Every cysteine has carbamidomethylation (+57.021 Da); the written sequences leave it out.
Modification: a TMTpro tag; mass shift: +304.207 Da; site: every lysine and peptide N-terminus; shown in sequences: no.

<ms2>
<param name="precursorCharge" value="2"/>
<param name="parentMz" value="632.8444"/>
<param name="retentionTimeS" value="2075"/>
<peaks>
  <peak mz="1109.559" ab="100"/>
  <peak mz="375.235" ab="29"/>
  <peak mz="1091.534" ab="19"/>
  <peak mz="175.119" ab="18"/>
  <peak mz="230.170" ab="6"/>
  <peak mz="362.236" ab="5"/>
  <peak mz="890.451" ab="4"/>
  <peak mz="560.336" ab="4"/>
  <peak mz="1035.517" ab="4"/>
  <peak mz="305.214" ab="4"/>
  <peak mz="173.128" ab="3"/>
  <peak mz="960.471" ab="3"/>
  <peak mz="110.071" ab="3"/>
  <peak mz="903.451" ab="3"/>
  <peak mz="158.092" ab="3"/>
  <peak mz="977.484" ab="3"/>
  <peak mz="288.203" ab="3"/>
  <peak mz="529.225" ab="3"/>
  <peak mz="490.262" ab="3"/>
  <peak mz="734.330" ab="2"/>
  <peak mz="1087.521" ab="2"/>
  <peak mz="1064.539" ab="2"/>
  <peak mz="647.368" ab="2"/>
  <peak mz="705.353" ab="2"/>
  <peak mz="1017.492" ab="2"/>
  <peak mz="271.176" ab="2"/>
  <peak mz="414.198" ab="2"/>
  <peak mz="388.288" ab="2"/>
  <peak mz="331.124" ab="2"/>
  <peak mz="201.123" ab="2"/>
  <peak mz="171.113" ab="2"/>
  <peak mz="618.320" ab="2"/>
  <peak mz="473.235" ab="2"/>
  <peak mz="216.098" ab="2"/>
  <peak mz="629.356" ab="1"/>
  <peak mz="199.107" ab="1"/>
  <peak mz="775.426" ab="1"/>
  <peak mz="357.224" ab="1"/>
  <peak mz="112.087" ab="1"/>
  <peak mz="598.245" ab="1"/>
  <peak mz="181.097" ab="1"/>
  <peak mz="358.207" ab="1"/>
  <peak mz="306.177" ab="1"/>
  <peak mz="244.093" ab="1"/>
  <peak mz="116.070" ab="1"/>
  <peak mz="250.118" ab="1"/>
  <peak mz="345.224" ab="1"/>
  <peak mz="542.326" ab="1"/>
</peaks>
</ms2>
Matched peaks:
  112.087 imm(R-NH3)
  158.092 y1-NH3
  175.119 y1
  271.176 y2-NH3
  288.203 y2
  305.214 cleaved tag
  331.124 internal-SQD
  357.224 y3-H2O
  358.207 y3-NH3
  362.236 b1
  375.235 y3
  414.198 internal-PTSQ
  473.235 y4-NH3
  490.262 y4
  529.225 internal-PTSQD
  542.326 b3-H2O
  560.336 b3
  618.320 y5
  629.356 b4-H2O
  647.368 b4
  705.353 y6
  775.426 b5
  890.451 b6
  903.451 y8
  977.484 b7
Best candidate: GPTSQDSIR, probability 0.99
Formula: C46[13C]7H90N14[15N]2O19; Calculated monoisotopic mass: 1263.6744 Da; Bond coverage: 7 of 8; Protein match: UBX domain-containing protein 6 (Ubxn6, Q99PL6); Residues: 72-80; Taxon: Mus musculus; Observed mass: 1263.674 Da; Residues whose order the peaks leave open: P2-T3

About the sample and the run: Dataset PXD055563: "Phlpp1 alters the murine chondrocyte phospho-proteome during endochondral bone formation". Derived from Mus musculus. Recorded for this sample: material: chondrocytes; extract: total protein (unenriched); fraction: 04. Digestion was done with trypsin. The instrument in this experiment was Orbitrap Fusion Lumos.